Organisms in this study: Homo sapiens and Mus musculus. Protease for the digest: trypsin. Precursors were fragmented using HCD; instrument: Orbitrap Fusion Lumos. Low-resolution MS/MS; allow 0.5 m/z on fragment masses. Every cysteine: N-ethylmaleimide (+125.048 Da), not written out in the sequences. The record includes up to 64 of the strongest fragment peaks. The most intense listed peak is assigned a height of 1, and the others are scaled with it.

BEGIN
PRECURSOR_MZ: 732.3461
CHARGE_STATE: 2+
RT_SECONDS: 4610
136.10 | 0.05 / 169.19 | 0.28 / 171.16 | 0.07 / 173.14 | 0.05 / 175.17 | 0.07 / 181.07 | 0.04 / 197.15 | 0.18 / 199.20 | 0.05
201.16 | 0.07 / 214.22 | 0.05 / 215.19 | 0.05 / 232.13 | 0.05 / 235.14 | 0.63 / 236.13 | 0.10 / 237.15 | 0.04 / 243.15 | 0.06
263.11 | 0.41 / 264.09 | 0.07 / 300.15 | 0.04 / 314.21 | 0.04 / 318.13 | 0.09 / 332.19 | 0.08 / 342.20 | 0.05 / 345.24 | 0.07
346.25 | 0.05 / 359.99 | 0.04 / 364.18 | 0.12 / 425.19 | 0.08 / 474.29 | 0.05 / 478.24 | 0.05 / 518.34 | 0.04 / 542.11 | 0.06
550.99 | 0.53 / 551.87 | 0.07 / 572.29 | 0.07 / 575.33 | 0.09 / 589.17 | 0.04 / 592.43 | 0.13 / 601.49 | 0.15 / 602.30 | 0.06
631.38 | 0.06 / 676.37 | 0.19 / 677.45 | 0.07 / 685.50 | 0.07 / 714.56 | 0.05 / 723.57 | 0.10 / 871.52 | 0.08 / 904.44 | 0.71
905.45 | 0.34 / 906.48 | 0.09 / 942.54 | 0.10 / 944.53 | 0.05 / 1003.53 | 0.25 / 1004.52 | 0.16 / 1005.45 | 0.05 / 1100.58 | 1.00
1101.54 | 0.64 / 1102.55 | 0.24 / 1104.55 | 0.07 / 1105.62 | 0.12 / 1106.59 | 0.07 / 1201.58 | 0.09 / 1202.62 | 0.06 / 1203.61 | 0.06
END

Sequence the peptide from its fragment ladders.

In neutral form, the 2+ precursor at m/z 732.3461 has a mass of 1462.678 Da.

Beginning at water plus a proton (19.018), read the y ions from the C-terminus:
y1 175.17: +156.15 = R
y2 232.13: +56.96 = G
y3 345.24: +113.11 = L/I
y4 474.29: +129.05 = E
y5 575.33: +101.04 = T
y6 676.37: +101.04 = T
y7 904.44: +228.07 = C(+125.05)
y8 1003.53: +99.09 = V
y9 1100.58: +97.05 = P
y10 1201.58: +101.00 = T
MH+ minus the last y ion: 262.10 = a gap (could be D + F, or D + M(+15.99), or M + M, or V + Y, in either order)

The b-ion series, read from the N-terminus, with a start of 1.007 (one proton):
b2 263.11: +262.10 = a gap (could be D + F, or D + M(+15.99), or M + M, or V + Y, in either order)
b3 364.18: +101.07 = T

Putting the steps together: [262.10]TPVCTTELGR. This is not a full sequence. Read L as L or I.

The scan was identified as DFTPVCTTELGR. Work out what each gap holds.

The gap of 262.10 is DF, calculated 262.095.
Total: 1462.676 Da calculated, 1462.678 Da from the precursor.

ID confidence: confident, 99%
Peak assignments:
- 175.17: y1
- 214.22: y2-H2O
- 215.19: y2-NH3
- 232.13: y2
- 235.14: a2
- 263.11: b2
- 345.24: y3
- 364.18: b3
- 474.29: y4
- 550.99: y9^2
- 575.33: y5
- 592.43: y10-H2O^2
- 601.49: y10^2
- 676.37: y6
- 677.45: y6 13C
- 723.57: prec-H2O^2
- 871.52: b7-H2O
- 904.44: y7
- 905.45: y7 13C
- 1003.53: y8
- 1004.52: y8 13C
- 1100.58: y9
- 1101.54: y9 13C
- 1201.58: y10
- 1202.62: y10 13C